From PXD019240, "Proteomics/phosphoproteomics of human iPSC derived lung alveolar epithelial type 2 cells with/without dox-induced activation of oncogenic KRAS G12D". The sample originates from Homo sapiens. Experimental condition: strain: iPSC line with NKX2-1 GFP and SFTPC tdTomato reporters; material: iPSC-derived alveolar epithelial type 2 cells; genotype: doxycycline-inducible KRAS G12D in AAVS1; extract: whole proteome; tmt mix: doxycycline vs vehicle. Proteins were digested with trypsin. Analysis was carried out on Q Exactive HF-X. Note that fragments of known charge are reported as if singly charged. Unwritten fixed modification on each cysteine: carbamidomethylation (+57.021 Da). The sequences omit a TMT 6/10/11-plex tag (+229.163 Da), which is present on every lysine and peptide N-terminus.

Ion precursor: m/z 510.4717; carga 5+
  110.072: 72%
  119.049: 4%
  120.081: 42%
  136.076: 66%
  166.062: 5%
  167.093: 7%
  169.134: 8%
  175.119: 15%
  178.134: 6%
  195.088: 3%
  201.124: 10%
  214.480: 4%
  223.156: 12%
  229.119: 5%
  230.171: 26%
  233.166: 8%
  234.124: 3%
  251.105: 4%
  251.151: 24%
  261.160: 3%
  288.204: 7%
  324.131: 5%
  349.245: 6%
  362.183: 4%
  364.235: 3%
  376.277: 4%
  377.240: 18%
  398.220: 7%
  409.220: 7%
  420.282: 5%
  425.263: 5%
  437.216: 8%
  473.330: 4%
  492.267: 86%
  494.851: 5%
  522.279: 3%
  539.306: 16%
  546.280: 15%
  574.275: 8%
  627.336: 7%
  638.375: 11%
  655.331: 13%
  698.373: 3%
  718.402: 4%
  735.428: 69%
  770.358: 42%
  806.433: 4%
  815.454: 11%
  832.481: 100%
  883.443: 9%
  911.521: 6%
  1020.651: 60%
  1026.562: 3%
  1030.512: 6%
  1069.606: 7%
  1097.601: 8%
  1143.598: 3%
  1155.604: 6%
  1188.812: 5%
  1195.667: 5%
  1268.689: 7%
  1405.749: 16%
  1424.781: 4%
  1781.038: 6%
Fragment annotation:
* 175.12 = y1
* 288.20 = y2
* 425.26 = y3
* 539.31 = y4
* 638.38 = y5
* 735.43 = y6
* 832.48 = y7
* 1026.56 = y9
* 1155.60 = y10
* 1268.69 = y11
* 1405.75 = y12
* 377.24 = b1
* 492.27 = b2
* 655.33 = b3
* 770.36 = b4
* 883.44 = b5
* 1030.51 = b6
* 1143.60 = b7
* 522.28 = y4-NH3
* 718.40 = y6-NH3
* 815.45 = y7-NH3
* 349.25 = a1
* 627.34 = a3
* 167.09 = internal GH-CO
* 195.09 = internal GH
* 201.12 = internal DL-CO
* 223.16 = internal LH-CO
* 229.12 = internal DL
* 233.17 = internal LF-CO
* 251.15 = internal LH
* 261.16 = internal LF
* 324.13 = internal EGH
* 364.24 = internal LHL
* 398.22 = internal FLH
* 437.22 = internal HLEG
* 110.07 = imm H
* 120.08 = imm F
* 136.08 = imm Y
* 230.17 = intact tag
Putative IDs:
1. FDYDLFLHLEGHPPVNHLR [99%]
Mods: only the fixed ones
Molecular formula: C117[13C]4H175N30[15N]O30
Mass error: -0.2 ppm
Bonds covered: 17 of 18
Protein's organism: Homo sapiens
Measured neutral mass: 2547.322 Da
Residues the ladder does not order: G11-H12